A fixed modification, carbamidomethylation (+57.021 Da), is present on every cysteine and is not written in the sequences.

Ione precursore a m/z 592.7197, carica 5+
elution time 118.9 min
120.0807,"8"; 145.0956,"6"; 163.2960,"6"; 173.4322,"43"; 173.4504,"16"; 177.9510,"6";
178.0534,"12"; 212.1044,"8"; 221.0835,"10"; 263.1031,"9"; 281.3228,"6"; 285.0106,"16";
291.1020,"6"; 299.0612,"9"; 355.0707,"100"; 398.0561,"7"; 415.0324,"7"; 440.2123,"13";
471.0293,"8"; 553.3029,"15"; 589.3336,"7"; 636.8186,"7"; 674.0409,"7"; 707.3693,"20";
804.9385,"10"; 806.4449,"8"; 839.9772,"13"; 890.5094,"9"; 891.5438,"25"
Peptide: NPDILVGENDLTALSHLHEPAVLHNLK
Estimated probability: 0.60
Measured neutral mass: 2958.562 Da
Labelled peaks: 212.1044 = b2 | 440.2123 = b4 | 553.3029 = b5 | 839.9772 = y15++ | 890.5094 = y16++ | 891.5438 = y8

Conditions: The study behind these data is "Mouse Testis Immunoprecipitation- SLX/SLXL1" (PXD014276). Sample from Mus musculus. The sample: material: testis lysate; treatment: SLX/SLXL1 antibody immunoprecipitation. Protease for the digest: trypsin. Method used for fragmentation: HCD.